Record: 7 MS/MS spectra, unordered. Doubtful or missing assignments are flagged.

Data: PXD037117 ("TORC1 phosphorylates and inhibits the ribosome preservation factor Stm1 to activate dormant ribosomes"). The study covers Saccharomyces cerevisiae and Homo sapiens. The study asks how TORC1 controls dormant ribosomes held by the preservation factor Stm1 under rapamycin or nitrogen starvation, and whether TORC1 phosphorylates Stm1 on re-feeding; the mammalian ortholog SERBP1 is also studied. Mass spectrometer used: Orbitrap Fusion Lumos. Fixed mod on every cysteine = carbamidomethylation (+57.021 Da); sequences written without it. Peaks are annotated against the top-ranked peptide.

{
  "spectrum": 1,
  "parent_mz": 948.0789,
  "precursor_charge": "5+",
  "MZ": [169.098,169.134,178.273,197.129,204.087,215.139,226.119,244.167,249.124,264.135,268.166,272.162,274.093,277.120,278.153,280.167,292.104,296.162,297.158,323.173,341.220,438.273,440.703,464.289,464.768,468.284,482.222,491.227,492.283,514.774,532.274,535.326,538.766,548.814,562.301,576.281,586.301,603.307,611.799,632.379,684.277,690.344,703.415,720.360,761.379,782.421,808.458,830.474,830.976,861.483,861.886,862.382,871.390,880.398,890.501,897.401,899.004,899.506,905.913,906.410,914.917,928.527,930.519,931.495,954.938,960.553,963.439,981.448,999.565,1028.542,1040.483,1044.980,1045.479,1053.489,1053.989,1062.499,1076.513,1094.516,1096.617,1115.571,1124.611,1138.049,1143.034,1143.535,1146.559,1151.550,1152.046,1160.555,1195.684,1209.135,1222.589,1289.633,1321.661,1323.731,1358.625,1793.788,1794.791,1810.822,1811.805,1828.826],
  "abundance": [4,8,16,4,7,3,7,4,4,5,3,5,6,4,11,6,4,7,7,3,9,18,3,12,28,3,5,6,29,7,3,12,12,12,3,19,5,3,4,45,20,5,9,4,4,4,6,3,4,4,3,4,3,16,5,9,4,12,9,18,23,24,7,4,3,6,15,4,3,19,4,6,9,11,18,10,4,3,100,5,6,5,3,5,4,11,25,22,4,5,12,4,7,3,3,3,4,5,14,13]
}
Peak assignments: nothing assigned
Proposed peptide: no confident match

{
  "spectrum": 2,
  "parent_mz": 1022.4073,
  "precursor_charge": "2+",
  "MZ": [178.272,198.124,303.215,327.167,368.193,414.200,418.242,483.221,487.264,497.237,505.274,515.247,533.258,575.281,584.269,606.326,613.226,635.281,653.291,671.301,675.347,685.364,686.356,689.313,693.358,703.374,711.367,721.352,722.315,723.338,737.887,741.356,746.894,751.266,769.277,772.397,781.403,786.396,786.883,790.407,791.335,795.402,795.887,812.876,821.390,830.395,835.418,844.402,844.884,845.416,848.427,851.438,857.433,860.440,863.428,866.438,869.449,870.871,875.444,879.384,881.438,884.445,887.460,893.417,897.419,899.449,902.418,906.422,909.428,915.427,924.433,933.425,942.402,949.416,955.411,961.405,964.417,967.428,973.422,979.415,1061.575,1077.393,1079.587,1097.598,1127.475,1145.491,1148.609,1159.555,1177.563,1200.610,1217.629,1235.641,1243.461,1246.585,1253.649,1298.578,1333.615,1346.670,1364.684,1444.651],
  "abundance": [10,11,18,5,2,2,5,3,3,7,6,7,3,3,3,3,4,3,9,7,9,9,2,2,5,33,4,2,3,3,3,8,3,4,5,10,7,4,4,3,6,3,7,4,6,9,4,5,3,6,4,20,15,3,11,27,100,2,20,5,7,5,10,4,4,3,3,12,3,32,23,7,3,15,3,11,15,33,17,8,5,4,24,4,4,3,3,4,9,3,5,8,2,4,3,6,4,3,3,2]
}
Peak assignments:
mz,ion
303.215,y2
418.242,y3
487.264,y4-H2O
505.274,y4
515.247,b5-H3PO4
606.326,y5
613.226,b5
685.364,y6-H2O
686.356,y6-NH3
703.374,y6
769.277,b7-H3PO4
772.397,y7-H3PO4
795.887,y14-H3PO4 2+
869.449,y8-H3PO4
879.384,y15-H3PO4 2+
949.416,y8-H2O
967.428,y8
973.422,parent-H3PO4 2+
979.415,b9-H3PO4
1077.393,b9
1079.587,y10-H3PO4
1159.555,y10-H2O
1177.563,y10
1243.461,b11-H3PO4
1246.585,y11-H3PO4
1333.615,y12-H3PO4
Proposed peptide: TSS[+79.9663]KESS[+79.9663]PIPS[+79.9663]PTSDRK
P(correct): 80%
Lower-ranked matches: T[+79.9663]SSKESS[+79.9663]PIPS[+79.9663]PTSDRK 10%; TS[+79.9663]SKESS[+79.9663]PIPS[+79.9663]PTSDRK 5%
The fragments leave the site open.

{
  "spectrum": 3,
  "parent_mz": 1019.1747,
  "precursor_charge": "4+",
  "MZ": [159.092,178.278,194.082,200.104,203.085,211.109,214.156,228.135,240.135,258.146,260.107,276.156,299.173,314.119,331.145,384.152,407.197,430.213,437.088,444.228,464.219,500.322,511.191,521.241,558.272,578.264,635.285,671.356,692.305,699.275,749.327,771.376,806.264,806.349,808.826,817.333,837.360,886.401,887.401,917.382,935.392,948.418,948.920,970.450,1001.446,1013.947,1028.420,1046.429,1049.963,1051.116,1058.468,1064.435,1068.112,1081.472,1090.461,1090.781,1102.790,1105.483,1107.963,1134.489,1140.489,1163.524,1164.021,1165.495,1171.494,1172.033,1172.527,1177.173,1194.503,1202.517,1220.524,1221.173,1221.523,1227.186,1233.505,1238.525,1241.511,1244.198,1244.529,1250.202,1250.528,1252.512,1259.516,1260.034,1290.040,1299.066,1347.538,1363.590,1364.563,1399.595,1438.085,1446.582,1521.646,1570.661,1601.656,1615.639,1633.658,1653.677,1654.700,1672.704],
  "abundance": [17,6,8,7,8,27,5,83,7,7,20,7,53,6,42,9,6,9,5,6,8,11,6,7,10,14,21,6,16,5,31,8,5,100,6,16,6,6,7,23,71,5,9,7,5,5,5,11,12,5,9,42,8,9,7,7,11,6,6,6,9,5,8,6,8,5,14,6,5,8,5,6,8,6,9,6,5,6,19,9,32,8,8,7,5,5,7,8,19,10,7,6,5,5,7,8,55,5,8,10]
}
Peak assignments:
mz,ion
159.092,imm(W)
200.104,internal QA
203.085,internal AM
211.109,b2-NH3
228.135,b2
258.146,y2-H2O
260.107,internal MQ
276.156,y2
299.173,b3
331.145,internal QAM
384.152,internal PGDN
407.197,y3
430.213,b4
444.228,internal AMQI
464.219,y4
521.241,y5
558.272,b5
578.264,y6
635.285,y7
671.356,b6
692.305,y8
699.275,internal PGDNWE
749.327,y9
806.349,y10
808.826,y17-NH3 2+
817.333,y17 2+
917.382,y11-H2O
935.392,y11
1046.429,y12-H2O
1064.435,y12
1165.495,b10-NH3
1172.033,b20-H3PO4 2+
1172.527,b20-H3PO4 2+ 13C
1202.517,y23 2+
1260.034,y24 2+
1347.538,y14-NH3
1364.563,y14
1438.085,y27-NH3 2+
1446.582,y27 2+
1615.639,y17-H2O
1633.658,y17
Proposed peptide: VQAMQISS[+79.9663]EKEEDDNEKRQDPGDNWEEGGGGGGGMEK
P(correct): 50%
Lower-ranked matches: VQAMQIS[+79.9663]SEKEEDDNEKRQDPGDNWEEGGGGGGGMEK 45%
The fragments leave the site open.

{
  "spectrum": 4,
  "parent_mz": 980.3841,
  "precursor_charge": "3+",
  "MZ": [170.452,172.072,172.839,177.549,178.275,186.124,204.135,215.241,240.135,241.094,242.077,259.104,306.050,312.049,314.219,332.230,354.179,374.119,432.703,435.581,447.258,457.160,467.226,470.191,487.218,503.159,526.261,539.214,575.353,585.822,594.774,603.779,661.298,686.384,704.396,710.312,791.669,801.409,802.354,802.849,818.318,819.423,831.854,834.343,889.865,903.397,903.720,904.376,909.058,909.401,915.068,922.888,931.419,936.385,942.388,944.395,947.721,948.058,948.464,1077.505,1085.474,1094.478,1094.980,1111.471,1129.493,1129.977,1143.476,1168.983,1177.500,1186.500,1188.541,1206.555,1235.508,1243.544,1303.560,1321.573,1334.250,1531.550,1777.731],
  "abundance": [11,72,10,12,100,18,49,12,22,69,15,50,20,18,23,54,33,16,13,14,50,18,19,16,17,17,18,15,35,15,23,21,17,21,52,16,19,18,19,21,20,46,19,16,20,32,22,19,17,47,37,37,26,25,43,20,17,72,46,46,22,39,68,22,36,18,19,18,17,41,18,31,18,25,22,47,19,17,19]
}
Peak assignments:
mz,ion
172.072,b2
186.124,y2-H2O
204.135,y2
241.094,b3-H2O
242.077,b3-NH3
259.104,b3
314.219,y3-H2O
332.230,y3
354.179,b4-H2O
374.119,internal EED
447.258,y4
470.191,b5-NH3
487.218,b5
503.159,internal EEDE
526.261,internal PGKQD
575.353,y5
594.774,y10-H2O 2+
603.779,y10 2+
661.298,y11 2+
686.384,y6-H2O
704.396,y6
710.312,b8-H3PO4
801.409,y7-H2O
818.318,b15-H3PO4 2+
819.423,y7
831.854,y14-H3PO4 2+
936.385,b9
947.721,parent-H3PO4 3+
948.464,y8
1077.505,y9
1094.478,y19-H3PO4 2+
1094.980,y19-H3PO4 2+ 13C
1143.476,y19 2+
1188.541,y10-H2O
1206.555,y10
1235.508,y21-H3PO4 2+
1303.560,y11-H2O
1321.573,y11
1777.731,y15-H3PO4
Proposed peptide: NGSLDS[+79.9663]PGKQDT[+79.9663]EEDEEEDEKDKGK
P(correct): 99%
Lower-ranked matches: none found
Modifications: phosphorylation on S6 and phosphorylation on T12
Theoretical neutral mass: 2938.1278 Da
Stretches of unproven order: N1-G2, L4-D5, P7-K9, Q10-E14, G24-K25

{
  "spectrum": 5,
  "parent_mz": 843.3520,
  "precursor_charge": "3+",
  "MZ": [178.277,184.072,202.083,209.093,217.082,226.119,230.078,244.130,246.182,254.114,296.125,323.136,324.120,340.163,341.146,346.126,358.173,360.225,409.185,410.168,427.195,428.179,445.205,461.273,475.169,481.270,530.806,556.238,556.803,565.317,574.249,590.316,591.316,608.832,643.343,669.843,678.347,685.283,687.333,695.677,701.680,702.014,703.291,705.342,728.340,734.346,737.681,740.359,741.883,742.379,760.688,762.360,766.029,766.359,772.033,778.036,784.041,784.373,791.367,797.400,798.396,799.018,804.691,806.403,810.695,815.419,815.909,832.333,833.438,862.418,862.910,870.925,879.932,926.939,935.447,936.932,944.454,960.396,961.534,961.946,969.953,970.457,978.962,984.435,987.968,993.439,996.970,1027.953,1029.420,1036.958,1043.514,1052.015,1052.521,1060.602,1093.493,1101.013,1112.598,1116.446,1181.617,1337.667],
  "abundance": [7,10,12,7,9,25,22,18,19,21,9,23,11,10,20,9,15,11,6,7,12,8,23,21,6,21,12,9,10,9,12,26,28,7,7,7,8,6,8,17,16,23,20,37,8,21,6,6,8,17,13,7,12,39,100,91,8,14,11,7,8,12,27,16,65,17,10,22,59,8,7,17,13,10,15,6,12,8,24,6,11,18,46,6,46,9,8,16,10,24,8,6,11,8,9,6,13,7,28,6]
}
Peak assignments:
mz,ion
202.083,a2
230.078,b2
246.182,y2
340.163,b3-H2O
341.146,b3-NH3
346.126,internal SEE
358.173,b3
360.225,y3
427.195,b4-H2O
428.179,b4-NH3
445.205,b4
461.273,y4
475.169,internal SEEE
481.270,y8 2+
530.806,y9 2+
556.238,b5-H2O
565.317,y10-H3PO4 2+
574.249,b5
590.316,y5
608.832,y11-H3PO4 2+
685.283,b6-H2O
687.333,y6-H2O
703.291,b6
705.342,y6
810.695,parent-H3PO4 3+
832.333,b7
833.438,y7
960.396,b8
961.534,y8
993.439,y17-H3PO4 2+
1029.420,b9-H2O
1036.958,y18-H3PO4 2+
1060.602,y9
1101.013,y19-H3PO4 2+
1116.446,b10-H3PO4
Proposed peptide: NDKSEEEQSS[+79.9663]SS[+79.9663]VKKDETNVK
P(correct): 35%
Lower-ranked matches: NDKSEEEQS[+79.9663]SSS[+79.9663]VKKDETNVK 35%; NDKSEEEQSS[+79.9663]S[+79.9663]SVKKDETNVK 10%; NDKSEEEQS[+79.9663]SS[+79.9663]SVKKDETNVK 10%
The fragments leave the site open.

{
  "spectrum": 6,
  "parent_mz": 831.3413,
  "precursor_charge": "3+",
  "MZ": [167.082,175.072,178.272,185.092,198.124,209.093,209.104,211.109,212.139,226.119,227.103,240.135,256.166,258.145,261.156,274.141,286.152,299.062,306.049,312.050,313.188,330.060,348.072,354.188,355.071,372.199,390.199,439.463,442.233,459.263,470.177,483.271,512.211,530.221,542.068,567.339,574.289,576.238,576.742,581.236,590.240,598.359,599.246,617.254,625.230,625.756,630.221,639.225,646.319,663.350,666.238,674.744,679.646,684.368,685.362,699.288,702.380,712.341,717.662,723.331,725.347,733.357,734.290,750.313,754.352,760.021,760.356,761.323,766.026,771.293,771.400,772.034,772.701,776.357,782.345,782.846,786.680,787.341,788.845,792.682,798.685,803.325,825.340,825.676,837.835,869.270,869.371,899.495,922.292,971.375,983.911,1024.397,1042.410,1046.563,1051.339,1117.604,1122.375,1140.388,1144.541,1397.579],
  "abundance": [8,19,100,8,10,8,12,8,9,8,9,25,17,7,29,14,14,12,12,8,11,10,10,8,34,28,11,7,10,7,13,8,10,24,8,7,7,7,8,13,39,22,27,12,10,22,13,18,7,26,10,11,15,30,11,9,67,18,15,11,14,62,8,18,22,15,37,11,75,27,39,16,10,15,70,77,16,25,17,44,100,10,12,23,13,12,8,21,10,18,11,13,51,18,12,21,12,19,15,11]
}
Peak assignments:
mz,ion
167.082,internal PS-H2O
185.092,internal PS
209.104,internal AH
240.135,internal KE-H2O
258.145,internal KE
261.156,y2
286.152,b2
313.188,internal PSK
390.199,y3
442.233,internal PSKE
512.211,b4-H2O
530.221,b4
590.240,b11-H3PO4 2+
599.246,b5-H3PO4
625.756,b12-H3PO4 2+
630.221,b11-H2O 2+
639.225,b11 2+
663.350,y12-H3PO4 2+
666.238,b12-NH3 2+
674.744,b12 2+
684.368,y6-H2O
685.362,y6-H2O 13C
699.288,b13-H3PO4 2+
702.380,y6
712.341,y12 2+
771.293,b7-H3PO4
771.400,y7-H3PO4
798.685,parent-H3PO4 3+
803.325,b14-H2O 2+
825.340,parent-H2O 3+
825.676,parent-H2O 3+ 13C
869.270,b7
869.371,y7
899.495,y8-H3PO4
922.292,b8-H2O
971.375,b9-H3PO4
1042.410,b10-H3PO4
1046.563,y9-H3PO4
1051.339,b9-H2O
1117.604,y10-H3PO4
1122.375,b10-H2O
1140.388,b10
1144.541,y9
1397.579,b13-H3PO4
Proposed peptide: EREDS[+79.9663]GDAEAHAFKS[+79.9663]PSKENK
P(correct): 95%
Lower-ranked matches: EREDS[+79.9663]GDAEAHAFKSPS[+79.9663]KENK 5%
The fragments leave the site open.
Modifications: phosphorylation on S5 and phosphorylation on S15
Theoretical neutral mass: 2491.0054 Da
Stretches of unproven order: E1-R2, E3-D4, S5-D7, A8-E9, F13-K14, P16-K18, N20-K21

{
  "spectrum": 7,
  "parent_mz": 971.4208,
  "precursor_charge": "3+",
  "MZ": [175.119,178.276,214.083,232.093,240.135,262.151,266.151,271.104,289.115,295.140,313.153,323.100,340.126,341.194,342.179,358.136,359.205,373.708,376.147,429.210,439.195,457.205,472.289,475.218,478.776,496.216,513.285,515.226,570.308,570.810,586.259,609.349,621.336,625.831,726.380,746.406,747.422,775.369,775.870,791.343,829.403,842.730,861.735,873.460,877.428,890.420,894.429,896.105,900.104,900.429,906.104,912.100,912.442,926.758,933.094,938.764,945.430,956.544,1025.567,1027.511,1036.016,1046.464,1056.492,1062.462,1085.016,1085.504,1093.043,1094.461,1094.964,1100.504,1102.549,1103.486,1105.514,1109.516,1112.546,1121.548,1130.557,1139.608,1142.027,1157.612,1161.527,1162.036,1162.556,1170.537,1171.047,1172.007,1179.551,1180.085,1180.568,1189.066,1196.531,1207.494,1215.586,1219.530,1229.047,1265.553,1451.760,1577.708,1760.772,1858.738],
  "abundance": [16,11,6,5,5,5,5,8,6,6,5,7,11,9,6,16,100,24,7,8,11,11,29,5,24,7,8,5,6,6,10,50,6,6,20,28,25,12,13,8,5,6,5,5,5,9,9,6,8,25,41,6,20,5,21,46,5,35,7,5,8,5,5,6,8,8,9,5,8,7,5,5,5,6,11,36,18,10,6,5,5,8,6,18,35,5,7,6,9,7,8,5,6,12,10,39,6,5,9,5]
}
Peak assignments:
mz,ion
175.119,y1
214.083,b3-H2O
232.093,b3
262.151,y2
271.104,b4-H2O
289.115,b4
295.140,internal PSQ-H2O
313.153,internal PSQ
341.194,y3-H2O
342.179,y3-NH3
358.136,b5-H2O
359.205,y3
373.708,y6 2+
376.147,b5
457.205,b6-H2O
472.289,y4
475.218,b6
478.776,y8 2+
513.285,y9-H3PO4 2+
570.308,y10-H3PO4 2+
570.810,y10-H3PO4 2+ 13C
609.349,y5
726.380,y13-H3PO4 2+
746.406,y6
747.422,y6 13C
775.369,y13 2+
775.870,y13 2+ 13C
938.764,parent-H3PO4 3+
956.544,y8
1025.567,y9-H3PO4
1056.492,y18-H3PO4 2+
1139.608,y10-H3PO4
1142.027,y20-H3PO4 2+
1170.537,y21-H3PO4 2+
1171.047,y21-H3PO4 2+ 13C
1172.007,b23-H3PO4 2+
1196.531,b13
1219.530,y21 2+
1265.553,b14-H3PO4
1451.760,y13-H3PO4
1577.708,b17-H3PO4
1858.738,b19-H3PO4
Proposed peptide: SGSGSVGNGSSRYS[+79.9663]PSQNS[+79.9663]PIHHIPSR
P(correct): 80%
Lower-ranked matches: SGSGSVGNGS[+79.9663]SRYSPSQNS[+79.9663]PIHHIPSR 10%; SGSGSVGNGSS[+79.9663]RYSPSQNS[+79.9663]PIHHIPSR 5%
The fragments leave the site open.